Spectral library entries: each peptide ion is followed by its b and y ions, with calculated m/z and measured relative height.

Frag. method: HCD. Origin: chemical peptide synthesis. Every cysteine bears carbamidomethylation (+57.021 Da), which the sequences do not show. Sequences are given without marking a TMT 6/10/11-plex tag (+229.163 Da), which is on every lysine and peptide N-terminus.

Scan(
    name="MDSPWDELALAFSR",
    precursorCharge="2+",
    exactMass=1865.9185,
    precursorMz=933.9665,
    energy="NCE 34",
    peaks={
    175.12: (15, "y1"),
    361.21: (20, "b1"),
    476.24: (100, "b2"),
    480.26: (7, "y4"),
    563.27: (37, "b3"),
    664.38: (7, "y6"),
    777.46: (7, "y7"),
    846.40: (7, "b5"),
    906.50: (54, "y8"),
    961.43: (43, "b6"),
    1021.53: (9, "y9"),
    1090.47: (30, "b7"),
    1203.56: (9, "b8"),
    1274.59: (9, "b9"),
    1304.66: (37, "y11"),
    1391.70: (63, "y12"),
    1506.72: (22, "y13")
}
)

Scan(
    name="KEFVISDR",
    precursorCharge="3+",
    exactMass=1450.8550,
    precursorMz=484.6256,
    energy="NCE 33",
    peaks={
    175.12: (93, "y1"),
    290.15: (2, "y2"),
    294.22: (9, "b1++"),
    358.74: (34, "b2++"),
    377.18: (4, "y3"),
    432.27: (34, "b3++"),
    481.81: (57, "b4++"),
    490.26: (11, "y4"),
    538.35: (27, "b5++"),
    581.87: (13, "b6++"),
    587.43: (1, "b1"),
    589.33: (9, "y5"),
    639.38: (100, "b7++"),
    736.40: (11, "y6"),
    863.54: (1, "b3"),
    865.44: (6, "y7")
}
)

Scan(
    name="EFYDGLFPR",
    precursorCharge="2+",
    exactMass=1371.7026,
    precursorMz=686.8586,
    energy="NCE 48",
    peaks={
    175.12: (58, "y1"),
    272.17: (59, "y2"),
    359.21: (100, "b1"),
    419.24: (12, "y3"),
    506.28: (56, "b2"),
    532.32: (2, "y4"),
    589.35: (91, "y5"),
    669.34: (20, "b3"),
    704.37: (3, "y6"),
    784.37: (61, "b4"),
    841.39: (55, "b5"),
    867.44: (3, "y7"),
    954.48: (6, "b6"),
    1014.50: (2, "y8"),
    1198.60: (2, "b8")
}
)

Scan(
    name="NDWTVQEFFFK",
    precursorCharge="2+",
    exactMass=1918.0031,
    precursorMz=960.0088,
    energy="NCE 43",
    peaks={
    344.21: (23, "b1"),
    376.28: (19, "y1"),
    459.24: (100, "b2"),
    523.34: (14, "y2"),
    645.32: (24, "b3"),
    670.41: (6, "y3"),
    746.37: (26, "b4"),
    845.44: (9, "b5"),
    946.52: (2, "y5"),
    973.49: (7, "b6"),
    1102.54: (4, "b7")
}
)

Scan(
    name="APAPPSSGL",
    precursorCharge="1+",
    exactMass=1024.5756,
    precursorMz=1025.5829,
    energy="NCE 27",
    peaks={
    301.21: (17, "b1"),
    398.26: (4, "b2"),
    460.24: (2, "y5"),
    469.30: (46, "b3"),
    557.29: (100, "y6"),
    566.35: (5, "b4"),
    628.33: (2, "y7"),
    725.38: (48, "y8"),
    750.43: (5, "b6"),
    837.47: (9, "b7"),
    894.49: (3, "b8")
}
)

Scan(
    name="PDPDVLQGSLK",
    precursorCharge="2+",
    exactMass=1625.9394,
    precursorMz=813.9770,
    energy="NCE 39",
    peaks={
    376.28: (23, "y1"),
    442.25: (100, "b2"),
    489.36: (8, "y2"),
    576.39: (5, "y3"),
    633.41: (15, "y4"),
    654.33: (29, "b4"),
    753.40: (8, "b5"),
    761.47: (10, "y5"),
    866.48: (5, "b6"),
    874.56: (8, "y6"),
    973.62: (8, "y7"),
    994.54: (3, "b7"),
    1051.56: (1, "b8"),
    1138.59: (2, "b9"),
    1185.70: (16, "y9")
}
)

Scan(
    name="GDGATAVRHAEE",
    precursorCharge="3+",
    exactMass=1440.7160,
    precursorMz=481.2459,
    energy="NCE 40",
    peaks={
    148.06: (22, "y1"),
    402.22: (37, "b2"),
    459.24: (82, "b3"),
    479.27: (100, "b8++"),
    485.20: (9, "y4"),
    530.28: (54, "b4"),
    547.80: (39, "b9++"),
    631.32: (27, "b5"),
    641.30: (12, "y5"),
    702.36: (25, "b6"),
    740.37: (17, "y6"),
    801.43: (10, "b7"),
    811.41: (18, "y7"),
    912.45: (8, "y8")
}
)

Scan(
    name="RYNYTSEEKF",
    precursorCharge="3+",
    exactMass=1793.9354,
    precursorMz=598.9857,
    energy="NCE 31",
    peaks={
    166.09: (20, "y1"),
    193.64: (4, "b1++"),
    332.19: (14, "b3++"),
    386.27: (4, "b1"),
    391.22: (5, "y4++"),
    413.72: (14, "b4++"),
    434.73: (4, "y5++"),
    464.25: (38, "b5++"),
    485.26: (3, "y6++"),
    507.76: (23, "b6++"),
    523.34: (61, "y2"),
    572.29: (59, "b7++"),
    636.81: (48, "b8++"),
    652.39: (72, "y3"),
    663.38: (6, "b3"),
    781.43: (50, "y4"),
    815.44: (7, "b9++"),
    826.44: (9, "b4"),
    868.46: (100, "y5"),
    927.49: (7, "b5"),
    969.51: (31, "y6"),
    1014.52: (6, "b6"),
    1132.57: (6, "y7"),
    1143.56: (8, "b7"),
    1272.61: (11, "b8")
}
)

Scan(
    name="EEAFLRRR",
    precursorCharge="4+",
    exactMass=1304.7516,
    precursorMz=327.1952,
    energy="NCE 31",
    peaks={
    175.12: (41, "y1"),
    200.81: (3, "y4+++"),
    244.16: (3, "y3++"),
    273.51: (17, "y6+++"),
    300.71: (9, "y4++"),
    331.22: (75, "y2"),
    359.21: (100, "b1"),
    374.24: (24, "y5++"),
    409.76: (22, "y6++"),
    474.28: (5, "y7++"),
    488.26: (61, "b2"),
    559.29: (14, "b3")
}
)

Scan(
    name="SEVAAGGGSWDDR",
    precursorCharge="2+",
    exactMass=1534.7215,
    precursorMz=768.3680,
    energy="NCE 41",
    peaks={
    175.12: (79, "y1"),
    290.15: (100, "y2"),
    317.20: (20, "b1"),
    405.17: (4, "y3"),
    446.24: (67, "b2"),
    545.31: (38, "b3"),
    591.25: (4, "y4"),
    616.35: (41, "b4"),
    678.28: (3, "y5"),
    687.39: (20, "b5"),
    735.31: (3, "y6"),
    744.41: (11, "b6"),
    792.33: (4, "y7"),
    801.43: (8, "b7"),
    849.35: (13, "y8"),
    858.45: (13, "b8"),
    920.39: (12, "y9"),
    945.48: (14, "b9"),
    991.42: (20, "y10"),
    1090.49: (14, "y11"),
    1219.53: (6, "y12"),
    1246.59: (9, "b11"),
    1361.62: (8, "b12")
}
)

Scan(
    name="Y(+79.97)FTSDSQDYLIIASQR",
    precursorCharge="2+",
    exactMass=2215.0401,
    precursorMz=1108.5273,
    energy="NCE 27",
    peaks={
    175.12: (51, "y1"),
    303.18: (7, "y2"),
    390.21: (29, "y3"),
    461.25: (53, "y4"),
    473.20: (37, "b1"),
    574.33: (46, "y5"),
    620.27: (17, "b2"),
    687.41: (26, "y6"),
    721.32: (12, "b3"),
    800.50: (15, "y7"),
    808.35: (11, "b4"),
    923.37: (100, "b5"),
    963.56: (69, "y8"),
    1078.59: (10, "y9"),
    1206.65: (7, "y10"),
    1253.49: (50, "b8"),
    1293.68: (66, "y11"),
    1408.71: (8, "y12"),
    1495.74: (8, "y13"),
    1529.64: (12, "b10"),
    1596.79: (8, "y14"),
    1642.72: (17, "b11"),
    1743.85: (11, "y15"),
    1755.81: (11, "b12")
}
)

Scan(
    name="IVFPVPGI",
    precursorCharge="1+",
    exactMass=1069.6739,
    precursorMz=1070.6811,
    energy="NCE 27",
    peaks={
    286.18: (26, "y3"),
    343.25: (24, "b1"),
    385.24: (1, "y4"),
    442.32: (41, "b2"),
    482.30: (7, "y5"),
    589.39: (95, "b3"),
    629.37: (11, "y6"),
    686.44: (12, "b4"),
    728.43: (4, "y7"),
    785.51: (100, "b5"),
    882.57: (2, "b6")
}
)

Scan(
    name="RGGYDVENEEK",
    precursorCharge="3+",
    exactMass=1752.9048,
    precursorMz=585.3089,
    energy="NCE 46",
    peaks={
    193.64: (3, "b1++"),
    222.15: (1, "b2++"),
    250.66: (4, "b3++"),
    332.19: (4, "b4++"),
    376.28: (29, "y1"),
    386.27: (5, "b1"),
    389.71: (100, "b5++"),
    439.24: (4, "b6++"),
    500.31: (2, "b3"),
    503.76: (7, "b7++"),
    505.32: (15, "y2"),
    560.78: (4, "b8++"),
    634.36: (9, "y3"),
    663.38: (5, "b4"),
    748.40: (7, "y4"),
    778.40: (29, "b5"),
    877.47: (5, "b6"),
    1006.52: (3, "b7"),
    1120.56: (2, "b8")
}
)